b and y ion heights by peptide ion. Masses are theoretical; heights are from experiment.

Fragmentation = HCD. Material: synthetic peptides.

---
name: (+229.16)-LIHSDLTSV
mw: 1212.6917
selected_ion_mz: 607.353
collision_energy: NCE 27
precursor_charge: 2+
peaks:
  - [118.086, 10, "y1"]
  - [205.118, 135, "y2"]
  - [306.166, 104, "y3"]
  - [340.718, 52, "b4++"]
  - [343.254, 21, "b1"]
  - [398.232, 739, "b5++"]
  - [419.250, 31, "y4"]
  - [454.774, 916, "b6++"]
  - [456.338, 73, "b2"]
  - [505.298, 999, "b7++"]
  - [548.814, 448, "b8++"]
  - [593.397, 156, "b3"]
  - [680.429, 62, "b4"]
  - [758.368, 31, "y7"]
  - [795.456, 135, "b5"]
  - [908.540, 146, "b6"]
  - [1009.588, 62, "b7"]

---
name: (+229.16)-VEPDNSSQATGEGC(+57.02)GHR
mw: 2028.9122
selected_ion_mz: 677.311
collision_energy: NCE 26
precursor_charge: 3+
peaks:
  - [175.119, 150, "y1"]
  - [293.629, 70, "y5++"]
  - [329.239, 50, "b1"]
  - [369.199, 140, "y3"]
  - [386.661, 230, "y7++"]
  - [437.185, 410, "y8++"]
  - [458.281, 340, "b2"]
  - [472.704, 320, "y9++"]
  - [529.230, 100, "y4"]
  - [536.733, 240, "y10++"]
  - [580.249, 180, "y11++"]
  - [586.251, 360, "y5"]
  - [623.765, 70, "y12++"]
  - [670.361, 320, "b4"]
  - [680.787, 120, "y13++"]
  - [715.294, 220, "y6"]
  - [772.315, 939, "y7"]
  - [784.404, 350, "b5"]
  - [786.826, 50, "y15++"]
  - [871.436, 350, "b6"]
  - [873.363, 999, "y8"]
  - [928.408, 110, "b16++"]
  - [944.400, 679, "y9"]
  - [958.468, 310, "b7"]
  - [1072.459, 160, "y10"]
  - [1086.526, 170, "b8"]
  - [1157.564, 120, "b9"]
  - [1159.491, 40, "y11"]

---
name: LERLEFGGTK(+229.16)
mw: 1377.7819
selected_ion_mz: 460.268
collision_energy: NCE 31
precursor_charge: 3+
peaks:
  - [239.165, 130, "y2++"]
  - [243.134, 50, "b2"]
  - [321.184, 70, "b5++"]
  - [376.276, 999, "y1"]
  - [399.235, 120, "b3"]
  - [423.229, 30, "b7++"]
  - [451.740, 30, "b8++"]
  - [477.323, 270, "y2"]
  - [512.319, 90, "b4"]
  - [534.345, 350, "y3"]
  - [568.835, 140, "y8++"]
  - [591.366, 400, "y4"]
  - [633.356, 190, "y9++"]
  - [641.362, 739, "b5"]
  - [738.435, 60, "y5"]
  - [788.430, 170, "b6"]
  - [845.452, 160, "b7"]
  - [902.473, 120, "b8"]

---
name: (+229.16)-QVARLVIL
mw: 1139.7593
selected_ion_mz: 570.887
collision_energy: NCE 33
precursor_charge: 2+
peaks:
  - [342.721, 250, "b4++"]
  - [358.229, 250, "b1"]
  - [448.798, 749, "b6++"]
  - [505.340, 999, "b7++"]

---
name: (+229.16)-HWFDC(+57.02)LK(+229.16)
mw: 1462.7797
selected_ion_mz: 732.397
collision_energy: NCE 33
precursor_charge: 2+
peaks:
  - [367.229, 999, "b1"]
  - [376.276, 729, "y1"]
  - [489.360, 110, "y2"]
  - [553.308, 280, "b2"]
  - [649.390, 609, "y3"]
  - [700.377, 130, "b3"]
  - [764.417, 260, "y4"]
  - [815.404, 390, "b4"]
  - [911.486, 360, "y5"]
  - [975.434, 40, "b5"]
  - [1088.519, 50, "b6"]
  - [1097.565, 440, "y6"]

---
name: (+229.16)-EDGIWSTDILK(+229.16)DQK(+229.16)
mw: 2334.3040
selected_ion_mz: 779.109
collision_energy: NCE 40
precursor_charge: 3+
peaks:
  - [359.213, 387, "b1"]
  - [376.276, 674, "y1"]
  - [474.240, 999, "b2"]
  - [488.813, 162, "y4++"]
  - [504.334, 949, "y2"]
  - [531.261, 699, "b3"]
  - [545.355, 125, "y5++"]
  - [601.897, 450, "y6++"]
  - [619.361, 412, "y3"]
  - [644.345, 824, "b4"]
  - [659.411, 50, "y7++"]
  - [753.451, 137, "y9++"]
  - [830.425, 262, "b5"]
  - [846.490, 100, "y10++"]
  - [858.982, 87, "b11++"]
  - [916.496, 162, "b12++"]
  - [931.543, 137, "y12++"]
  - [976.619, 200, "y4"]
  - [989.057, 37, "y13++"]
  - [1018.504, 75, "b7"]
  - [1133.531, 712, "b8"]
  - [1202.787, 50, "y6"]
  - [1246.615, 175, "b9"]
  - [1317.814, 62, "y7"]
  - [1359.699, 112, "b10"]
  - [1418.862, 50, "y8"]
  - [1505.894, 75, "y9"]

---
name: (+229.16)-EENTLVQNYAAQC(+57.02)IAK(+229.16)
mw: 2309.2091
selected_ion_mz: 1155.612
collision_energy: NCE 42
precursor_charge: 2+
peaks:
  - [359.213, 529, "b1"]
  - [376.276, 430, "y1"]
  - [447.313, 390, "y2"]
  - [488.255, 529, "b2"]
  - [560.397, 130, "y3"]
  - [602.298, 769, "b3"]
  - [703.346, 999, "b4"]
  - [720.428, 140, "y4"]
  - [816.430, 739, "b5"]
  - [848.486, 60, "y5"]
  - [915.498, 390, "b6"]
  - [919.523, 60, "y6"]
  - [990.560, 40, "y7"]
  - [1043.557, 150, "b7"]
  - [1153.624, 30, "y8"]
  - [1157.600, 110, "b8"]
  - [1267.667, 20, "y9"]
  - [1320.663, 30, "b9"]
  - [1391.700, 20, "b10"]
  - [1494.794, 10, "y11"]

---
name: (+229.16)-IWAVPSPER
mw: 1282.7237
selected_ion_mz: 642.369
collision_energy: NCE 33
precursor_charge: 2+
peaks:
  - [175.119, 769, "y1"]
  - [343.254, 999, "b1"]
  - [401.214, 90, "y3"]
  - [488.246, 20, "y4"]
  - [529.334, 230, "b2"]
  - [585.299, 440, "y5"]
  - [600.371, 490, "b3"]
  - [684.367, 130, "y6"]
  - [699.439, 689, "b4"]
  - [755.405, 190, "y7"]
  - [883.524, 120, "b6"]
  - [941.484, 509, "y8"]
  - [1109.619, 70, "b8"]

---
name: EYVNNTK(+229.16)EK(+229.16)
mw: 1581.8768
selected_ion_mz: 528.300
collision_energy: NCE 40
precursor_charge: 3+
peaks:
  - [293.113, 280, "b2"]
  - [376.276, 430, "y1"]
  - [431.792, 430, "y3++"]
  - [482.316, 500, "y4++"]
  - [505.318, 390, "y2"]
  - [539.337, 500, "y5++"]
  - [596.359, 999, "y6++"]
  - [645.893, 390, "y7++"]

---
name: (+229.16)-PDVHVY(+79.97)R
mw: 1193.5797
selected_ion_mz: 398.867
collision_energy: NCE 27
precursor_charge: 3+
peaks:
  - [175.119, 40, "y1"]
  - [327.642, 669, "y4++"]
  - [339.692, 160, "b4++"]
  - [377.176, 709, "y5++"]
  - [389.226, 20, "b5++"]
  - [418.149, 240, "y2"]
  - [442.250, 999, "b2"]
  - [510.741, 20, "b6++"]
  - [517.217, 649, "y3"]
  - [541.318, 340, "b3"]
  - [654.276, 90, "y4"]
  - [678.377, 30, "b4"]

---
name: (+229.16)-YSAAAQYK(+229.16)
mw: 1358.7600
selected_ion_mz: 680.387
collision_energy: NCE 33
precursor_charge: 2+
peaks:
  - [376.276, 849, "y1"]
  - [393.234, 999, "b1"]
  - [480.266, 539, "b2"]
  - [539.339, 669, "y2"]
  - [551.303, 639, "b3"]
  - [622.340, 749, "b4"]
  - [667.398, 549, "y3"]
  - [693.377, 589, "b5"]
  - [738.435, 599, "y4"]
  - [809.472, 500, "y5"]
  - [821.435, 679, "b6"]
  - [880.509, 410, "y6"]
  - [967.541, 779, "y7"]
  - [984.499, 240, "b7"]

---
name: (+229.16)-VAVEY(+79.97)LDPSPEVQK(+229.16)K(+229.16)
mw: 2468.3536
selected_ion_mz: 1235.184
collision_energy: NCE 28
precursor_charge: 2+
peaks:
  - [329.239, 130, "b1"]
  - [376.276, 100, "y1"]
  - [400.276, 120, "b2"]
  - [499.344, 150, "b3"]
  - [628.387, 110, "b4"]
  - [685.924, 100, "y8++"]
  - [733.534, 70, "y2"]
  - [861.592, 70, "y3"]
  - [871.416, 80, "b5"]
  - [960.661, 60, "y4"]
  - [984.500, 100, "b6"]
  - [986.016, 10, "y12++"]
  - [1035.550, 10, "y13++"]
  - [1047.550, 30, "b14++"]
  - [1071.068, 40, "y14++"]
  - [1099.527, 999, "b7"]
  - [1273.788, 10, "y7"]
  - [1283.612, 20, "b9"]
  - [1370.841, 609, "y8"]
  - [1485.868, 40, "y9"]

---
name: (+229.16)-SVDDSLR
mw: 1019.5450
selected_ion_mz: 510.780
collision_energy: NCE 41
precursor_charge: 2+
peaks:
  - [175.119, 769, "y1"]
  - [288.203, 80, "y2"]
  - [317.202, 190, "b1"]
  - [375.235, 729, "y3"]
  - [416.271, 140, "b2"]
  - [490.262, 410, "y4"]
  - [531.298, 380, "b3"]
  - [605.289, 50, "y5"]
  - [646.325, 999, "b4"]
  - [704.357, 70, "y6"]
  - [733.357, 480, "b5"]